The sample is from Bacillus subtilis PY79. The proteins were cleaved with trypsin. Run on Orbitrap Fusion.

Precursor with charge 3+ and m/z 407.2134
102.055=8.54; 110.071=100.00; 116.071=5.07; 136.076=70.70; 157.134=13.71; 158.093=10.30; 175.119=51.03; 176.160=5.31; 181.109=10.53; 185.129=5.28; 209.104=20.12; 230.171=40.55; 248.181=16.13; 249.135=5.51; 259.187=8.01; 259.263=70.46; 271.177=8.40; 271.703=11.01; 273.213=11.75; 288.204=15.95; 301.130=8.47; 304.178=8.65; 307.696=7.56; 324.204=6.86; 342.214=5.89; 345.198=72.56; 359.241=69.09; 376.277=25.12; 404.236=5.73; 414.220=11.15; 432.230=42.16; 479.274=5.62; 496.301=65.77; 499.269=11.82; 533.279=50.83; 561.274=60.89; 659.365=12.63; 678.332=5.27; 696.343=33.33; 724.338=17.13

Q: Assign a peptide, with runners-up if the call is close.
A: (tmt)-N(deam)SEYHALR, confident, 99%

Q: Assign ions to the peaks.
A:
ion	m/z
y1	175.119
y2	288.204
y3	359.241
y4	496.301
y5	659.365
b1	345.198
b2	432.230
b3	561.274
b4	724.338
y1-NH3	158.093
y2-NH3	271.177
y3-NH3	342.214
y4-NH3	479.274
b2-H2O	414.220
a2	404.236
a3	533.279
a4	696.343
internal AL-CO	157.134
internal HA-CO	181.109
internal AL	185.129
internal HA	209.104
internal YH	301.130
immonium E	102.055
immonium H	110.071
immonium Y	136.076
intact tag	230.171

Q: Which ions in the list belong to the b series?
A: b1, b2, b3 and b4.